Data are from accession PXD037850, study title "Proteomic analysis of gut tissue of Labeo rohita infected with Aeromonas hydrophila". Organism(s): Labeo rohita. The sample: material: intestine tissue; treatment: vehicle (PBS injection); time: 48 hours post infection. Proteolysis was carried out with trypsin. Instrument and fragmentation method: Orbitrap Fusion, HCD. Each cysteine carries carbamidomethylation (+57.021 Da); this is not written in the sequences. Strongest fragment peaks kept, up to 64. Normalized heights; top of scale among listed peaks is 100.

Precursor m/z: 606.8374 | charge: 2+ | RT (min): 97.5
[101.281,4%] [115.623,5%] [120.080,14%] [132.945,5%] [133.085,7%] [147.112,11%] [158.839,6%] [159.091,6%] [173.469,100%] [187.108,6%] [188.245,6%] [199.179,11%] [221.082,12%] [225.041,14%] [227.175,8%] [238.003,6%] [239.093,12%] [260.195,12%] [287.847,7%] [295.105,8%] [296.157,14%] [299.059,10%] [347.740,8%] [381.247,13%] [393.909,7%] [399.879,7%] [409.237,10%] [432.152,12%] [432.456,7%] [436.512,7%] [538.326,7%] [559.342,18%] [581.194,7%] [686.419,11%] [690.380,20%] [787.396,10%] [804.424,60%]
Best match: [Gln->pyro-Glu]-QALINMGEILK [0.99]
PTMs: cyclisation to pyroglutamate on the N-terminus
Chemical formula: C54H93N13O16S
Mass error: +1.5 ppm
Matched intensity: 37%
Precursor neutral mass: 1211.660 Da
What each peak is:
y7: 804.424
y6: 690.380
y5: 559.342
b3: 296.157
a4: 381.247
y2: 260.195
int NMGE: 432.152
y1: 147.112
y7-NH3: 787.396
b4: 409.237